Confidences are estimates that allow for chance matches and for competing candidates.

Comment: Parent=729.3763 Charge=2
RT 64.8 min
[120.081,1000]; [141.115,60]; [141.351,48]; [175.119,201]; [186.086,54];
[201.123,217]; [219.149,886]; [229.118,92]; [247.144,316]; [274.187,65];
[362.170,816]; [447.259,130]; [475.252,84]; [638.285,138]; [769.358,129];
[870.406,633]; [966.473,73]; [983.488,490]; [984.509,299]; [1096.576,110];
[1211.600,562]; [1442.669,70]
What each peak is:
175.119,y1+ +R
274.187,y2+ +V
769.358,y5+ +NW[+31.9898]Y
870.406,y6+ +T
983.488,y7+ +L
1096.576,y8+ +I
1211.600,y9+ +D
247.144,b2+ +FV
362.170,b3+ +D
475.252,b4+ +I
638.285,y4-NH3+
966.473,y7-NH3+
219.149,a2+
447.259,a4+
201.123,int(DI-CO)
229.118,int(DI)
120.081,Imm-F
Best match: FVDILTNW[+31.9898]YVR
Estimated confidence: highly likely
PTMs: dioxidation on W8; Molecular formula: C69H100N16O19; Bonds covered: 7 of 10; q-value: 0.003; Protein match: Isoleucine--tRNA ligase, cytoplasmic (Iars1, Q8BU30); Neutral mass: 1456.738 Da; Residues the ladder does not order: F1-V2, N7-Y9

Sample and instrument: The sample material stems from Mus musculus. Sample details: strain: E14 mouse embryonic stem cells; material: cell lysate; genotype: stable expression of human PADI4; extract: cyclic peptide pull-down. Protease used: trypsin. Instrument: Q Exactive (fragmentation by HCD).